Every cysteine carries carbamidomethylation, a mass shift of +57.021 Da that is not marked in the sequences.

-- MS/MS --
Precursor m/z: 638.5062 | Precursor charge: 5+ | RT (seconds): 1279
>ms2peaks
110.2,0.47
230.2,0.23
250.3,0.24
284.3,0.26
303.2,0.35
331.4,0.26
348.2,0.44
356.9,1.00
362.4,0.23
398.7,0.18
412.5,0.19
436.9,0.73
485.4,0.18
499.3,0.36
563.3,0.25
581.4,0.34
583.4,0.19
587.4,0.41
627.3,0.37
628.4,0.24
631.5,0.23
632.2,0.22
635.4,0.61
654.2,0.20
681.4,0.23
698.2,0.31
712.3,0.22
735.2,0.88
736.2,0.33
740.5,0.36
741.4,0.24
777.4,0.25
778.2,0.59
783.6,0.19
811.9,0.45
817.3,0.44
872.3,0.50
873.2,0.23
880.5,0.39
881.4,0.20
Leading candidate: RKVDQLTQEMSIHNFTVSAMHGDMEQR
Probability correct: 99%
Formula: C132H214N42O44S3
Matched intensity: 56%
Bond coverage: 12 of 26
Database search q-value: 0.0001
Observed mass: 3187.495 Da
Residues the ladder does not order: R1-D4, T7-Q8, E9-M10, S11-I12, N14-F15, T16-M20, G22-D23, M24-E25, Q26-R27
Matched peaks:
303.2: y(2)+
563.3: y(4)+
735.2: y(6)+
872.3: y(7)+
436.9: y(7)++
681.4: y(12)++
811.9: y(14)++
880.5: y(15)++
587.4: y(15)+++
654.2: y(17)+++
817.3: y(21)+++
499.3: b(4)+
250.3: b(4)++
627.3: b(5)+
740.5: b(6)+
485.4: b(8)++
712.3: a(6)+
783.6: y(20)+++ or b(13)++
110.2: imm H
736.2: y(6)+ M+1
873.2: y(7)+ M+1

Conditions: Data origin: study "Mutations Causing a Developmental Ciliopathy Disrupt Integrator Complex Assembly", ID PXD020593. Organisms in this study: Drosophila melanogaster and Homo sapiens. Conditions of this sample: strain: S2. The peptides result from digestion with trypsin. Run on Orbitrap Fusion. Expect fragment mass errors of up to 0.5 m/z.